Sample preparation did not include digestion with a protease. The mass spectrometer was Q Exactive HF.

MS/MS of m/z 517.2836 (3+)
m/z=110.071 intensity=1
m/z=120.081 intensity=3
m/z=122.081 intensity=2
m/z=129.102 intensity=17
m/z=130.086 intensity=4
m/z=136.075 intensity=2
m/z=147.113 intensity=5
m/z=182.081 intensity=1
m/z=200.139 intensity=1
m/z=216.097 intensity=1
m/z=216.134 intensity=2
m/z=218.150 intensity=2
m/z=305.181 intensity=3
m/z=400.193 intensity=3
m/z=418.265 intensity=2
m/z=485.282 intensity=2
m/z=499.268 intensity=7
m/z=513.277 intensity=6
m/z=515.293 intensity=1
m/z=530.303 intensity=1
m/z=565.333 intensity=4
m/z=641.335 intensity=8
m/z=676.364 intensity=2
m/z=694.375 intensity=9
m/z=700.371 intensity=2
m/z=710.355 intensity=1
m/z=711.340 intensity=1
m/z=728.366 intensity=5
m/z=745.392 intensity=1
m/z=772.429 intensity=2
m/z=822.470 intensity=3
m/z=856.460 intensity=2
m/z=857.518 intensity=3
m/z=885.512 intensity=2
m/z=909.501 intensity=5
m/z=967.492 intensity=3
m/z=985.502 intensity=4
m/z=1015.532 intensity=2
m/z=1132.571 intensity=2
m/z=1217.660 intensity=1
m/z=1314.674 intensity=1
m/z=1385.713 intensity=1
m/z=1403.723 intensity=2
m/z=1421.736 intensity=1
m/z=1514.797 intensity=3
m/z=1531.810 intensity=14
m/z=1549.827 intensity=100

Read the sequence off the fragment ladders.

The neutral mass calculated from the precursor m/z 517.2836 and charge 3+ is 1548.829 Da.

y-ion ladder, read starting at the C-terminus, from H2O plus a proton (19.018):
y1 147.113: +128.095 = K
y2 218.150: +71.037 = A
y3 305.181: +87.031 = S
y4 418.265: +113.084 = L/I
y5 565.333: +147.068 = F
y6 694.375: +129.042 = E
y7 822.470: +128.095 = K
y8 909.501: +87.031 = S
From the final y ion to the whole peptide (MH+): 640.34 = a gap (residues unknown)

The b series is read from the N-terminus and starts from a proton (1.007):
b? 400.193: +399.186 = a gap (residues unknown)
b? 513.277: +113.084 = L/I
b? 641.335: +128.058 = Q
b? 728.366: +87.031 = S
b? 856.460: +128.094 = K
b? 985.502: +129.042 = E
b? 1132.571: +147.069 = F
b? 1403.723: +271.152 = a gap (residues unknown)
Gap from the last b ion to MH+ - H2O: 128.10 = K

Result: [gap 399.186]LQSKEFLSAK, incomplete where a mass is shown. L = Leu or Ile.

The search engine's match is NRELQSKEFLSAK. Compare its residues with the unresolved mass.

- NRE: calculated 399.187, observed 399.186
Calculated mass 1548.826 Da; observed 1548.829 Da.

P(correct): 0.99
Annotation:
mz,ion
120.081,immonium F
129.102,y1-H2O
130.086,y1-NH3
147.113,y1
200.139,y2-H2O
218.150,y2
305.181,y3
400.193,b3
418.265,y4
485.282,a4
513.277,b4
565.333,y5
641.335,b5
676.364,y6-H2O
694.375,y6
700.371,a6
710.355,b6-H2O
711.340,b6-NH3
728.366,b6
822.470,y7
856.460,b7
909.501,y8
967.492,b8-H2O
985.502,b8
1132.571,b9
1314.674,b11-H2O
1385.713,b12-H2O
1403.723,b12
1549.827,precursor